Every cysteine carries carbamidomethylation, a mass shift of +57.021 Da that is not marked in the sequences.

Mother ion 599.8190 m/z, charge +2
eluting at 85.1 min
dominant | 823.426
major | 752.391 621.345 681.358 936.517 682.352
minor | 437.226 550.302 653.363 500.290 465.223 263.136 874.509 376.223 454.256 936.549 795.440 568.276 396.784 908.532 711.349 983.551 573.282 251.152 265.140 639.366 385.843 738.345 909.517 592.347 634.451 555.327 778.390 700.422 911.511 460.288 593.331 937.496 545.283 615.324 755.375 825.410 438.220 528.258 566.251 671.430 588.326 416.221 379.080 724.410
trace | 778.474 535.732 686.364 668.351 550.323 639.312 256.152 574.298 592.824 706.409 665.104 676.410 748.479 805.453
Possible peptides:
  IHWLMAALPF - 0.99
PTMs: none; Precursor mass error: -11.2 ppm; Matched intensity: 40%; Specificity: one end was not made by the enzyme; Residues whose order the peaks leave open: I1-H2, P9-F10
Fragment matches:
- 263.14: y2
- 376.22: y3
- 251.15: b2
- 437.23: b3
- 550.32: b4
- 681.36: b5
- 752.39: b6
- 823.43: b7
- 936.52: b8
- 653.36: a5

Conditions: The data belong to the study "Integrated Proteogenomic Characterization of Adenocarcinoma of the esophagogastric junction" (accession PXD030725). Material from Homo sapiens was analysed. Sample conditions: material: esophagogastric junction tissue. Digested with trypsin. MS used: autoflex.